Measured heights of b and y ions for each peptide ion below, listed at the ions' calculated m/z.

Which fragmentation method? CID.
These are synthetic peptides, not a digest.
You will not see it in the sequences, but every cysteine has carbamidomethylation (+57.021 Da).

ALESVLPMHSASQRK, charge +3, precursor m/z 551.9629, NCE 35
185.128 (8) b2
216.140 (1) y3++
295.174 (1) y5++
303.214 (1) y2
314.171 (3) b3
338.690 (1) y6++
401.203 (2) b4
407.220 (1) y7++
431.272 (1) y3
472.740 (2) y8++
489.758 (1) b9++
500.271 (6) b5
518.305 (1) y4
521.267 (18) y9++
533.273 (2) b10++
568.792 (1) b11++
577.809 (28) y10++
589.342 (1) y5
613.356 (2) b6
627.343 (16) y11++
670.859 (49) y12++
676.337 (1) b13++
676.374 (1) y6
710.408 (1) b7
735.380 (100) y13++
754.388 (1) b14++
841.449 (1) b8
944.473 (1) y8
978.508 (1) b9
1041.526 (1) y9

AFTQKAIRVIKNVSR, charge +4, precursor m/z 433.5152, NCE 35
175.119 (2) y1
181.113 (1) y3++
219.113 (4) b2
238.135 (3) y4++
239.485 (1) y6+++
262.151 (9) y2
272.508 (1) y7+++
302.182 (2) y5++
306.184 (1) b8+++
320.160 (2) b3
324.179 (1) b6++
324.542 (1) y8+++
339.206 (1) b9+++
361.219 (9) y3
362.237 (2) y9+++
385.916 (4) y10+++
408.259 (2) y7++
419.599 (1) b11+++
448.219 (1) b4
457.614 (2) b12+++
458.772 (1) b8++
471.300 (2) y12+++
475.262 (10) y4
486.309 (1) y8++
490.637 (7) b13+++
504.983 (100) y13+++
508.306 (3) b9++
542.851 (4) y9++
564.848 (9) b10++
576.314 (1) b5
578.370 (8) y10++
603.357 (2) y5
628.896 (14) b11++
642.417 (7) y11++
647.351 (1) b6
685.917 (1) b12++
706.446 (1) y12++
716.441 (1) y6
735.451 (1) b13++
760.435 (1) b7
815.510 (1) y7
830.504 (1) y14++
916.536 (1) b8
1015.605 (1) b9
1128.689 (1) b10

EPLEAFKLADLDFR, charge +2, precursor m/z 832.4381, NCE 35
322.187 (100) y2
340.187 (2) b3
408.219 (1) b7++
425.227 (1) y7++
437.214 (3) y3
469.229 (2) b4
489.274 (2) y8++
500.279 (1) b9++
540.266 (4) b5
550.298 (49) y4
562.809 (1) y9++
598.327 (4) y10++
614.335 (1) b11++
662.848 (9) y11++
665.325 (15) y5
687.335 (8) b6
719.390 (16) y12++
736.362 (31) y6
745.382 (1) b13++
767.917 (71) y13++
815.430 (8) b7
849.446 (38) y7
928.514 (11) b8
977.541 (23) y8
999.551 (7) b9
1114.578 (30) b10
1124.610 (22) y9
1195.647 (19) y10
1227.662 (4) b11
1324.690 (53) y11
1342.689 (55) b12
1437.774 (1) y12
1489.757 (1) b13
1534.826 (1) y13